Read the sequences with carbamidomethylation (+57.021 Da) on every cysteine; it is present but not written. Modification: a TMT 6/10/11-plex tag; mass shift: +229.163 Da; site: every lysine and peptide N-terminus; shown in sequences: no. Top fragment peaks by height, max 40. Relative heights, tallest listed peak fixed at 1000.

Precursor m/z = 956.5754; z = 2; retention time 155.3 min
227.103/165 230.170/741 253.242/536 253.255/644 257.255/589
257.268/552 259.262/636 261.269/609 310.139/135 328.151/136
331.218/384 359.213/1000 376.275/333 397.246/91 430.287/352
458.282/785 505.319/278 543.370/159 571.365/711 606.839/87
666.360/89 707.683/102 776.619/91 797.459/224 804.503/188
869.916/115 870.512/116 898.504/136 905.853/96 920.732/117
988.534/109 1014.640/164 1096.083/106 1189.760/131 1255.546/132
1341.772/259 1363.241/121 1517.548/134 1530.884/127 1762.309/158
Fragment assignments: 376.275 y1 +K, 505.319 y2 +E, 804.503 y5 +SVI, 1014.640 y7 +PL, 1341.772 y10 +PET, 359.213 b1 +E, 458.282 b2 +V, 571.365 b3 +L, 797.459 b5 +PE, 898.504 b6 +T, 331.218 a1, 430.287 a2, 543.370 a3, 870.512 a6, 227.103 internal-PE, 310.139 internal-PET-H2O, 328.151 internal-PET, 397.246 internal-PLSV, 230.170 whole tag
What it could be:
* EVLPETPLSVIEK (99%)
PTMs: only the fixed ones | Error: +1.5 ppm | Share of listed intensity explained: 55% | Backbone bonds with an ion: 8 of 12 | Protein match: Lipid droplet-regulating VLDL assembly factor AUP1 (MGAL_10B022963, A0A8B6EU53) | Location: 301-313 | Neutral mass: 1911.136 Da

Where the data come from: Species of origin: Mytilus galloprovincialis. Proteins were proteolysed with trypsin. Spectra from LTQ Orbitrap Elite.